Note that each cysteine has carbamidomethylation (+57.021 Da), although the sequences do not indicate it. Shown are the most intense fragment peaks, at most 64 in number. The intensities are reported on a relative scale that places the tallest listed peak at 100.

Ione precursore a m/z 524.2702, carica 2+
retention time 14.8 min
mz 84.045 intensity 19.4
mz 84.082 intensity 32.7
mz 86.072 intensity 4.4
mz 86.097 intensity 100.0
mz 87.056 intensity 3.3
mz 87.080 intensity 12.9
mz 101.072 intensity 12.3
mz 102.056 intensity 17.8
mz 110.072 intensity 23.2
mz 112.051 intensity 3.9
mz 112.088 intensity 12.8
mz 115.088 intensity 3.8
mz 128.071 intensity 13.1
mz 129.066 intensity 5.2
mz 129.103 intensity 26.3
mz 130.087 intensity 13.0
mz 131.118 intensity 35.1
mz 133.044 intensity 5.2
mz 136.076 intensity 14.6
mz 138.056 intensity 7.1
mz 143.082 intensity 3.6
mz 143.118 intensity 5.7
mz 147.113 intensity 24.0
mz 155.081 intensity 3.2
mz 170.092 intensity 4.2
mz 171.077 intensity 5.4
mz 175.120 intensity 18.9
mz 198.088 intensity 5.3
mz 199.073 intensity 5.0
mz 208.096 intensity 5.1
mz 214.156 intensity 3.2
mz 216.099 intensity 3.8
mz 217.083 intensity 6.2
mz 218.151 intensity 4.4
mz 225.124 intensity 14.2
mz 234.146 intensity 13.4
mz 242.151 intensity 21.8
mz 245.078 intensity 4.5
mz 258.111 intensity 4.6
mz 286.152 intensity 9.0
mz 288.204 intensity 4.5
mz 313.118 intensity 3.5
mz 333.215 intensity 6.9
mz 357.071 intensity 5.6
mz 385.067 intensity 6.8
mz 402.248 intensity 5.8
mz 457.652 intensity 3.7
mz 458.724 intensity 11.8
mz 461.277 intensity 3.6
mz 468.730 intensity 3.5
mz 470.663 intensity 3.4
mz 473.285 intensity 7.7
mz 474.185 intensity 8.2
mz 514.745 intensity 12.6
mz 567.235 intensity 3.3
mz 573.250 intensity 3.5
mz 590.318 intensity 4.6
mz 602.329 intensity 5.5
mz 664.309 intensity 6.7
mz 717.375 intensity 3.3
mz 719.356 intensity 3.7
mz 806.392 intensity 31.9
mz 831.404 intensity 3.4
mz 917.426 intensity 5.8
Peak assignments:
ion	m/z
y1	147.113
y2	234.146
y3	333.215
y4	461.277
y5	590.318
y6	719.356
y7	806.392
b2	242.151
y1-H2O	129.103
y1-NH3	130.087
y8-NH3	917.426
y8-H2O^2+	458.724
b2-NH3	225.124
a2	214.156
int QSEE	474.185
immonium E-H2O	84.045
immonium K-NH3	84.082
immonium L/I	86.097
immonium Q	101.072
immonium E	102.056
Candidates:
1. LQSEEQVSK	very strong
Molecular formula: C43H74N12O18
Error: +1.4 ppm
Intensity explained: 54%
Bond coverage: 7 of 8
Protein: F-BAR domain only protein 1 (FCHO1, O14526)
Taxon: Homo sapiens
Residues whose order the peaks leave open: L1-Q2

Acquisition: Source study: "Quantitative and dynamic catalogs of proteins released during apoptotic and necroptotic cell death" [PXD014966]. The specimen is from Homo sapiens. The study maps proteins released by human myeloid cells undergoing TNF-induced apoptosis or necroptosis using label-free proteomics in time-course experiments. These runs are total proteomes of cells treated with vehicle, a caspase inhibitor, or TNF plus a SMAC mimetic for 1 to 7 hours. Sample conditions: time: 7 h; method: label-free. The proteins were cleaved with trypsin. Fragmentation used: HCD.